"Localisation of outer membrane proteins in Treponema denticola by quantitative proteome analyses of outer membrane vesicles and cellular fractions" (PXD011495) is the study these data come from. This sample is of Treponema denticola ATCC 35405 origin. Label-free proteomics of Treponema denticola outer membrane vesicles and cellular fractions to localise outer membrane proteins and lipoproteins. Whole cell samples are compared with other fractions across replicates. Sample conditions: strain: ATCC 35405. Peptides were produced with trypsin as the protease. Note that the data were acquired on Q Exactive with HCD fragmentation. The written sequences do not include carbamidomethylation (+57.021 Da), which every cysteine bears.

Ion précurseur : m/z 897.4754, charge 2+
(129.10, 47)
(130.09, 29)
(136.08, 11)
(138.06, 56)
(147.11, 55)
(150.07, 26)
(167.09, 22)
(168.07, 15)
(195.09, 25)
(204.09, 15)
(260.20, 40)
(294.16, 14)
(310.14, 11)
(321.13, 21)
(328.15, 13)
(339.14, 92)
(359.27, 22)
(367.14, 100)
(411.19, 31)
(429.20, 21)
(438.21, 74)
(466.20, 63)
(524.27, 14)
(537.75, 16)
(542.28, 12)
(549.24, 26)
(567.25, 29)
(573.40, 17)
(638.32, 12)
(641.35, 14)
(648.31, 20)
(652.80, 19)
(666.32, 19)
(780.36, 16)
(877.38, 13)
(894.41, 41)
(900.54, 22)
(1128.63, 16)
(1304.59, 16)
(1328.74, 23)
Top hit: GDGHVTVNNPTETIVIK
Certainty: near certain
Next best: none
Mods: none; Calculated monoisotopic mass: 1792.9319 Da; Mass error: +2.4 ppm; Bond coverage: 10 of 16; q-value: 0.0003; Protein: Conserved domain protein (TDE_0571, Q73Q72); Species: Treponema denticola; Neutral mass: 1792.936 Da
Annotated peaks: 147.11 y1, 260.20 y2, 359.27 y3, 573.40 y5, 900.54 y8, 1128.63 y10, 1328.74 y12, 367.14 b4, 466.20 b5, 567.25 b6, 666.32 b7, 780.36 b8, 894.41 b9, 129.10 y1-H2O, 130.09 y1-NH3, 549.24 b6-H2O, 648.31 b7-H2O, 877.38 b9-NH3, 537.75 b11-H2O++, 1304.59 b13-H2O, 652.80 b13-H2O++, 339.14 a4, 438.21 a5, 638.32 a7, 167.09 int(GH-CO), 195.09 int(GH), 294.16 int(GHV), 328.15 int(PTE), 429.20 int(PTET), 542.28 int(PTETI), 641.35 int(PTETIV)